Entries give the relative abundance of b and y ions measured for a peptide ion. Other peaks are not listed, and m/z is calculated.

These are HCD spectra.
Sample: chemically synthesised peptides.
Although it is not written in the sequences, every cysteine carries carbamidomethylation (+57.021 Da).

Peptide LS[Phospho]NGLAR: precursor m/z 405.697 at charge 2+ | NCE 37
175.119 849 y1
246.156 999 y2
281.090 30 b2
359.240 130 y3
416.262 470 y4
530.305 330 y5
697.303 20 y6

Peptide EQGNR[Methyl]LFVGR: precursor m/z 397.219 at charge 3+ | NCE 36
175.119 509 y1
232.140 380 y2
331.209 719 y3
381.243 130 y6++
438.264 120 y7++
466.775 999 y8++
478.277 709 y4
530.804 80 y9++
591.361 400 y5

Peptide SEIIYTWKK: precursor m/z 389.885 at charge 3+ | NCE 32
147.113 190 y1
217.082 759 b2
275.208 599 y2
281.671 30 y4++
330.166 210 b3
363.203 90 y5++
419.745 80 y6++
461.287 460 y3
562.335 609 y4
725.398 999 y5
838.482 300 y6